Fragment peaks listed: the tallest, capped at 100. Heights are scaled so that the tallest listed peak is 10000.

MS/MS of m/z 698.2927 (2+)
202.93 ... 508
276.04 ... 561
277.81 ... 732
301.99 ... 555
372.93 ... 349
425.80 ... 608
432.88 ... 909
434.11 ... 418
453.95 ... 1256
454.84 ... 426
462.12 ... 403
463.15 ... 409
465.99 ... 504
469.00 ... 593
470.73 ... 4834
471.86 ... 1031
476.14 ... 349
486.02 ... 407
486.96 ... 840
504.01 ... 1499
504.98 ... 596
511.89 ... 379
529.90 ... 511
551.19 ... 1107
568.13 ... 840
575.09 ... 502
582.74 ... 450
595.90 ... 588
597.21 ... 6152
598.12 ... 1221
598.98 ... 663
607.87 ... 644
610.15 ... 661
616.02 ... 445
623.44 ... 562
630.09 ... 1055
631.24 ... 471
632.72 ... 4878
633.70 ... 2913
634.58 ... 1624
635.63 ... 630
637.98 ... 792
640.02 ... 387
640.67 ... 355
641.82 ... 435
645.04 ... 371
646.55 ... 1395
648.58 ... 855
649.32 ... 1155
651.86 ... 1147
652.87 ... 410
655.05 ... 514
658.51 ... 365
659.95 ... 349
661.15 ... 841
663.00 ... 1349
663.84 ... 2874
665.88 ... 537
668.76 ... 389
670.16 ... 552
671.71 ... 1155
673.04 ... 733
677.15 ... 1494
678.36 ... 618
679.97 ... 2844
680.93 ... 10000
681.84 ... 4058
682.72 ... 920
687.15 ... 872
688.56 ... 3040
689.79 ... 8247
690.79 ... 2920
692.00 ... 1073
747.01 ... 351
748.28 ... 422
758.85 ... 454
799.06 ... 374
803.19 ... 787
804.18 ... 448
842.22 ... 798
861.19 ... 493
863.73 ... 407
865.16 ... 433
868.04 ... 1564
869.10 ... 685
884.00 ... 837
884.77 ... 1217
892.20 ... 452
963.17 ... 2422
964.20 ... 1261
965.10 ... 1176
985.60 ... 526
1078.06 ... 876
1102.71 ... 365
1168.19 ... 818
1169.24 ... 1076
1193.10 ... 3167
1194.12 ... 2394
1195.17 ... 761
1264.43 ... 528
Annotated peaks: 202.93 -> b2 | 276.04 -> y2 | 432.88 -> b4 | 486.02 -> y4-H2O | 486.96 -> y4-NH3 | 504.01 -> y4 | 504.98 -> y4 13C | 575.09 -> b5-H2O | 597.21 -> y10(2+) | 616.02 -> y5-NH3 | 632.72 -> y11(2+) | 673.04 -> y6-NH3 | 803.19 -> y7 | 804.18 -> y7 13C | 892.20 -> b8 | 963.17 -> y8 | 964.20 -> y8 13C | 1078.06 -> y9 | 1193.10 -> y10 | 1194.12 -> y10 13C | 1264.43 -> y11
Suggested sequence: MAN(+0.98)DC(+57.02)IGEEVEK, near certain, 98%
Elemental formula: C55H90N14O24S2
Monoisotopic mass: 1394.5694 Da
Error: +1.0 ppm
Matched intensity: 25%
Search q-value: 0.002
Observed mass: 1394.571 Da

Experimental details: Cleavage enzyme: trypsin. Fragmentation mode: CID. The fragment scans are low resolution (about ±0.5 m/z).